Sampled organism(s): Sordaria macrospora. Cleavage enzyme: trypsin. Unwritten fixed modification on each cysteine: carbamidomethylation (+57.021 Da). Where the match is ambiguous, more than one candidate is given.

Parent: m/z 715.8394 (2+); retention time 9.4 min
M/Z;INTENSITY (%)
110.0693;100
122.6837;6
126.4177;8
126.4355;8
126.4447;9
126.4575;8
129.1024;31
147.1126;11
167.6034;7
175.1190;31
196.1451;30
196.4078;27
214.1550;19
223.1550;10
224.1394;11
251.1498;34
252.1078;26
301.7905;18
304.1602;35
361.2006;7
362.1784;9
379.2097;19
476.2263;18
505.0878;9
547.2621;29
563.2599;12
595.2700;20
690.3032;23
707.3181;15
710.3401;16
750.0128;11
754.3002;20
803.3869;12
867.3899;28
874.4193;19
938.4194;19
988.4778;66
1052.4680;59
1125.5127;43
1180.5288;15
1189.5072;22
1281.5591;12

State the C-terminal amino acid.
The residue is arginine (R).

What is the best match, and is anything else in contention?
{"QIHNALSM(+15.99)SEER": 0.99}

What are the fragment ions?
175.1190: y1 | 304.1602: y2 | 754.3002: y6 | 867.3899: y7 | 938.4194: y8 | 1052.4680: y9 | 1189.5072: y10 | 595.2700: y10^2 | 379.2097: b3 | 690.3032: y6-CH4SO | 803.3869: y7-CH4SO | 224.1394: b2-H2O | 361.2006: b3-H2O | 362.1784: b3-NH3 | 476.2263: b4-NH3 | 547.2621: b5-NH3 | 214.1550: a2 | 707.3181: prec-NH3^2 | 223.1550: int IH-CO | 251.1498: int IH | 252.1078: int HN | 110.0693: imm H

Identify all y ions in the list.
y1, y2, y6, y7, y8, y9 and y10.